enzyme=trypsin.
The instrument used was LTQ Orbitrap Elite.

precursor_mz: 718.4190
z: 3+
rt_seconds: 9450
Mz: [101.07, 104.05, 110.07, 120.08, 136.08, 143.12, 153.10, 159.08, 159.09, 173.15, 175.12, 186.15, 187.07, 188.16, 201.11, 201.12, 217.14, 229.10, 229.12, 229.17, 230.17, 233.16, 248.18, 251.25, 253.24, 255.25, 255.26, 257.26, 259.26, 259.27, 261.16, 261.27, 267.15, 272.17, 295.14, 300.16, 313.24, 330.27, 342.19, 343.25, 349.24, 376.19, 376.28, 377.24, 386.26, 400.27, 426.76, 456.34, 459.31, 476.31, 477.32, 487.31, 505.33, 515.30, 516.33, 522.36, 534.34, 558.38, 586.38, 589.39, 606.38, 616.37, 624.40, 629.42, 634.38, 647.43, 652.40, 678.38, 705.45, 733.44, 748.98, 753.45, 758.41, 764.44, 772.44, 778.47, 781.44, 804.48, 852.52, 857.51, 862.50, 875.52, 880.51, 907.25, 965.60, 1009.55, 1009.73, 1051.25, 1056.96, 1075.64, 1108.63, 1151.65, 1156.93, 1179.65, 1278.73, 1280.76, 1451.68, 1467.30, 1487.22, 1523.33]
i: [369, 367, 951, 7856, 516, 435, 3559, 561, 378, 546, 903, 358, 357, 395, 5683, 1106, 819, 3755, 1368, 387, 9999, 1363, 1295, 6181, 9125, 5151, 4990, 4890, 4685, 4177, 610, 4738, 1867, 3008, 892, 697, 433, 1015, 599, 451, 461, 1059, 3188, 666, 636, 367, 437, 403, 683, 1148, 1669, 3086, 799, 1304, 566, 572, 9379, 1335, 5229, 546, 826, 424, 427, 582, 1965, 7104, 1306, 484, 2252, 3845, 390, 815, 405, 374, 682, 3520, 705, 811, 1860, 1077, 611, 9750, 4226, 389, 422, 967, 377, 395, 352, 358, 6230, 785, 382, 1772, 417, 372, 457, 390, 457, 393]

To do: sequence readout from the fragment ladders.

For the precursor at m/z 718.4190 in charge state 3+, the neutral mass is 2152.235 Da.

y series | from C-terminus | start H2O + H+ (19.018):
y1 376.28: +357.26 = K(+229.16)
y2 477.32: +101.04 = T
y3 534.34: +57.02 = G
y4 647.43: +113.09 = L/I
y5 778.47: +131.04 = M
y6 875.52: +97.05 = P
Step from the last y ion to MH+: 1277.72 = a gap (residues unknown)

Reading the b ions from the N-terminus, with a proton (1.007) as the start:
b2 229.12: +228.11 = a gap (could be D + L/I, or E + V, or M + P, in either order)
b3 586.38: +357.26 = K(+229.16)
b4 733.44: +147.06 = F
b5 880.51: +147.07 = F
b7 1108.63: +228.12 = a gap (could be D + L/I, or E + V, in either order)
b8 1179.65: +71.02 = A
b9 1278.73: +99.08 = V

Reading, N- to C-terminus: <gap 228.11>K[+229.1629]FF<gap 228.12>AVPMLGTK[+229.1629] (unresolved stretches are given as masses). I and L are not distinguished.

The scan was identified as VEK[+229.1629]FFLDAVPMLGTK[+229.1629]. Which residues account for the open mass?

VE weighs 228.111, for the gap of 228.11.
LD weighs 228.111, for the gap of 228.12.
The peptide's calculated mass is 2152.237 Da.

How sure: 0.99
Matched peaks: 230.17 cleaved tag, 875.52 y6, 534.34 y3, 120.08 imm F, 647.43 y4, 1108.63 b7, 586.38 b3, 880.51 b5, 733.44 b4, 778.47 y5, 376.28 y1, 705.45 a4, 634.38 int. EK[+229.1629]F, 852.52 a5, 1179.65 b8, 477.32 y2, 229.12 b2, 558.38 a3, 652.40 int. K[+229.1629]FF, 201.12 a2, 857.51 y6-H2O, 376.19 int. FLD, 781.44 int. EK[+229.1629]FF, 300.16 int. LDA, 459.31 y2-H2O, 862.50 b5-H2O, 342.19 int. PML, 629.42 y4-H2O, 516.33 y3-H2O, 616.37 int. EK[+229.1629]F-H2O, 1278.73 b9, 104.05 imm M